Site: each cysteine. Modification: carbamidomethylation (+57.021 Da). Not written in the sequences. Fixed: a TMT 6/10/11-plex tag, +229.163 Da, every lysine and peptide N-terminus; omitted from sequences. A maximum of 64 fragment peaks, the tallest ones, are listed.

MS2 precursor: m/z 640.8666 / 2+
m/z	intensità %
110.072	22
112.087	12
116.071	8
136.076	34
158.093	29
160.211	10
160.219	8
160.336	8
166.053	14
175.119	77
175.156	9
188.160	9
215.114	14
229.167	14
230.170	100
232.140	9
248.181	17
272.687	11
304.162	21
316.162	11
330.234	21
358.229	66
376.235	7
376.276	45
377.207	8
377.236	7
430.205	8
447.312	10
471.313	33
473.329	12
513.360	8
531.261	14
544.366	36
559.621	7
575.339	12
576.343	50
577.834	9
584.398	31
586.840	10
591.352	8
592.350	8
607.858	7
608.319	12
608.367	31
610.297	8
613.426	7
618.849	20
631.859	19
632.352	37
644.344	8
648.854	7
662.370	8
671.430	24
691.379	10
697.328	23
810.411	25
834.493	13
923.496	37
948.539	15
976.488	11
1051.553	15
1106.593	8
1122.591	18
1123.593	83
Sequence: QLLSYNTGR
Match confidence: 0.90
Next best: nothing close
Calculated mass: 1279.7087 Da
Error: +7.7 ppm
Matched intensity: 50%
Backbone bonds with an ion: 8 of 8
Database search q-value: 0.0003
Observed mass: 1279.719 Da
Identified fragments:
m/z 175.119: y_1 +R
m/z 232.140: y_2 +G
m/z 610.297: y_5 +YNT
m/z 697.328: y_6 +S
m/z 810.411: y_7 +L
m/z 923.496: y_8 +L
m/z 358.229: b_1 +Q
m/z 471.313: b_2 +L
m/z 584.398: b_3 +L
m/z 671.430: b_4 +S
m/z 834.493: b_5 +Y
m/z 948.539: b_6 +N
m/z 158.093: y_1-17
m/z 215.114: y_2-17
m/z 316.162: y_3-17
m/z 430.205: y_4-17
m/z 330.234: a_1
m/z 631.859: p-18^2+
m/z 632.352: p-17^2+
m/z 112.087: imm(R-17)
m/z 136.076: imm(Y)
m/z 230.170: intact tag

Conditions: The analysed material came from Oceanidesulfovibrio marinus. Sample conditions: run type: fraction series; strain: CS1; material: cells. Enzyme used for proteolysis: trypsin. Spectra were recorded on Q Exactive Plus using HCD fragmentation.